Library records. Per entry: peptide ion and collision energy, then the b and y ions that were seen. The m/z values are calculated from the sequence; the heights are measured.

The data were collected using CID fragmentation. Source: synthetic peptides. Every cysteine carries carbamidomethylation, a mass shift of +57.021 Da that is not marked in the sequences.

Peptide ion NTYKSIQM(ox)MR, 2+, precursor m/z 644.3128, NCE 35
    216.098,4 "b2"
    306.159,6 "y2"
    379.161,16 "b3"
    453.195,8 "y3"
    455.236,14 "y7²⁺"
    507.256,6 "b4"
    536.768,54 "y8²⁺"
    557.257,4 "b9²⁺"
    581.253,26 "y4"
    587.291,26 "y9²⁺"
    594.288,20 "b5"
    694.337,20 "y5"
    707.372,4 "b6"
    781.370,100 "y6"
    835.431,4 "b7"
    909.464,42 "y7"
    982.466,4 "b8"
    1072.528,16 "y8"
    1113.507,8 "b9"

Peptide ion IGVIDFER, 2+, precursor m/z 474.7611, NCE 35
    171.113,14 "b2"
    175.119,3 "y1"
    270.181,37 "b3"
    304.162,4 "y2"
    340.174,1 "y5²⁺"
    383.265,14 "b4"
    389.708,17 "y6²⁺"
    418.219,2 "y7²⁺"
    451.230,22 "y3"
    498.292,8 "b5"
    566.257,81 "y4"
    645.361,3 "b6"
    679.341,100 "y5"
    774.403,2 "b7"
    778.409,28 "y6"
    835.431,34 "y7"

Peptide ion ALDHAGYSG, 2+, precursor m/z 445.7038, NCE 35
    163.071,34 "y2"
    185.128,11 "b2"
    296.130,2 "y6²⁺"
    300.155,1 "b3"
    326.135,6 "y3"
    364.672,5 "b7²⁺"
    383.156,2 "y4"
    408.188,100 "b8²⁺"
    410.185,6 "y8²⁺"
    437.214,48 "b4"
    454.193,2 "y5"
    508.251,7 "b5"
    565.273,11 "b6"
    591.252,1 "y6"
    706.279,33 "y7"
    728.336,82 "b7"
    815.368,6 "b8"

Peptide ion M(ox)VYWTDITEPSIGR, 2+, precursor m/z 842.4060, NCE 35
    247.111,3 "b2"
    345.224,1 "y3"
    410.174,12 "b3"
    432.257,2 "y4"
    529.309,100 "y5"
    596.254,9 "b4"
    658.352,23 "y6"
    697.301,6 "b5"
    719.354,2 "y12²⁺"
    759.400,36 "y7"
    768.888,1 "y13²⁺"
    812.328,7 "b6"
    872.484,10 "y8"
    925.412,18 "b7"
    987.511,15 "y9"
    1026.460,9 "b8"
    1088.558,24 "y10"
    1155.503,36 "b9"
    1274.638,22 "y11"
    1437.701,13 "y12"
    1452.672,4 "b12"
    1509.693,1 "b13"

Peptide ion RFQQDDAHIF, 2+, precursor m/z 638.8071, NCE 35
    279.170,2 "y2"
    416.229,2 "y3"
    487.266,7 "y4"
    499.726,100 "b8²⁺"
    556.268,42 "b9²⁺"
    602.293,3 "y5"
    675.321,5 "b5"
    790.348,18 "b6"
    861.385,18 "b7"
    998.444,7 "b8"

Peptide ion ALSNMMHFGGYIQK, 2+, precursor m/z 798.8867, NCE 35
    272.160,2 "b3"
    275.171,8 "y2"
    386.203,7 "b4"
    388.255,9 "y3"
    466.710,4 "b8²⁺"
    475.248,7 "y8²⁺"
    495.220,4 "b9²⁺"
    517.244,15 "b5"
    523.731,4 "b10²⁺"
    540.768,4 "y9²⁺"
    551.319,7 "y4"
    605.263,4 "b11²⁺"
    606.289,10 "y10²⁺"
    608.340,14 "y5"
    648.284,10 "b6"
    661.805,5 "b12²⁺"
    663.310,32 "y11²⁺"
    665.362,62 "y6"
    706.826,92 "y12²⁺"
    725.834,5 "b13²⁺"
    763.368,19 "y13²⁺"
    785.343,39 "b7"
    812.430,62 "y7"
    932.412,42 "b8"
    949.489,100 "y8"
    989.433,12 "b9"
    1046.455,10 "b10"
    1080.530,63 "y9"
    1209.518,41 "b11"
    1211.570,15 "y10"
    1322.602,52 "b12"
    1325.613,6 "y11"
    1412.645,12 "y12"
    1450.661,33 "b13"

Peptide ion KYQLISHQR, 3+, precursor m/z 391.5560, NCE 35
    175.119,11 "y1"
    220.622,9 "y3²⁺"
    264.138,20 "y4²⁺"
    267.158,1 "b4²⁺"
    292.166,9 "b2"
    303.178,12 "y2"
    320.680,8 "y5²⁺"
    323.700,18 "b5²⁺"
    367.216,9 "b6²⁺"
    377.222,35 "y6²⁺"
    420.224,6 "b3"
    435.745,5 "b7²⁺"
    440.236,18 "y3"
    441.251,18 "y7²⁺"
    499.775,14 "b8²⁺"
    522.783,100 "y8²⁺"
    527.268,49 "y4"
    533.308,21 "b4"
    640.353,6 "y5"
    646.392,5 "b5"
    753.437,6 "y6"

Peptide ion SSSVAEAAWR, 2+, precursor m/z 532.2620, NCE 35
    175.119,8 "y1"
    262.103,2 "b3"
    316.661,1 "y5²⁺"
    352.180,1 "y6²⁺"
    361.172,46 "b4"
    432.209,40 "b5"
    445.230,15 "y8²⁺"
    488.746,1 "y9²⁺"
    503.272,32 "y4"
    561.251,8 "b6"
    632.289,57 "b7"
    703.352,100 "y6"
    802.421,12 "y7"
    889.405,26 "b9"

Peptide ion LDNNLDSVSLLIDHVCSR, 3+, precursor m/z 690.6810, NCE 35
    229.118,4 "b2"
    329.658,2 "y5²⁺"
    343.161,2 "b3"
    387.172,1 "y6²⁺"
    422.182,5 "y3"
    443.714,3 "y7²⁺"
    457.204,5 "b4"
    500.256,4 "y8²⁺"
    521.250,2 "y4"
    556.798,4 "y9²⁺"
    570.288,7 "b5"
    600.314,11 "y10²⁺"
    658.309,6 "y5"
    750.877,100 "y13²⁺"
    772.347,2 "b7"
    773.336,7 "y6"
    775.396,2 "b14²⁺"
    807.419,37 "y14²⁺"
    864.441,20 "y15²⁺"
    871.416,2 "b8"
    886.420,6 "y7"
    921.462,53 "y16²⁺"
    948.462,2 "b17²⁺"
    978.976,22 "y17²⁺"
    999.504,3 "y8"
    1199.620,1 "y10"

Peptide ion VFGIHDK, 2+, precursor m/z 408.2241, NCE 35
    147.113,2 "y1"
    247.144,22 "b2"
    262.140,4 "y2"
    304.166,3 "b3"
    358.690,13 "y6²⁺"
    399.199,17 "y3"
    512.283,2 "y4"
    554.309,5 "b5"
    569.304,100 "y5"
    669.336,4 "b6"
    716.373,18 "y6"

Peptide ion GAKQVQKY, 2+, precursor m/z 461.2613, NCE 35
    182.081,43 "y1"
    257.161,17 "b3"
    310.176,57 "y2"
    370.724,31 "b7²⁺"
    385.219,29 "b4"
    397.232,69 "y6²⁺"
    432.751,17 "y7²⁺"
    438.235,46 "y3"
    484.288,46 "b5"
    537.303,31 "y4"
    612.346,100 "b6"
    665.362,37 "y5"
    740.441,43 "b7"
    793.457,9 "y6"

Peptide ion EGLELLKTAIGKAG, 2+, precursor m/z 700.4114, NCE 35
    275.171,5 "y3"
    300.155,7 "b3"
    332.193,23 "y4"
    429.198,10 "b4"
    429.774,2 "y9²⁺"
    442.758,1 "b8²⁺"
    445.277,10 "y5"
    478.277,5 "b9²⁺"
    486.316,7 "y10²⁺"
    516.314,9 "y6"
    534.819,4 "b10²⁺"
    542.282,25 "b5"
    550.837,10 "y11²⁺"
    563.329,3 "b11²⁺"
    607.379,19 "y12²⁺"
    617.362,33 "y7"
    627.377,30 "b12²⁺"
    635.890,33 "y13²⁺"
    655.366,37 "b6"
    662.895,100 "b13²⁺"
    745.457,54 "y8"
    783.461,24 "b7"
    858.541,46 "y9"
    884.509,11 "b8"
    955.546,28 "b9"
    971.625,31 "y10"
    1068.630,60 "b10"
    1100.667,13 "y11"
    1125.651,21 "b11"
    1253.746,2 "b12"
    1270.773,2 "y13"

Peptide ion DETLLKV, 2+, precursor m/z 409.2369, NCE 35
    118.086,9 "y1"
    245.077,50 "b2"
    246.181,40 "y2"
    287.202,1 "y5²⁺"
    346.124,18 "b3"
    350.697,86 "b6²⁺"
    351.723,4 "y6²⁺"
    359.265,32 "y3"
    459.209,15 "b4"
    472.349,20 "y4"
    572.293,83 "b5"
    573.397,100 "y5"
    700.388,90 "b6"
    702.440,1 "y6"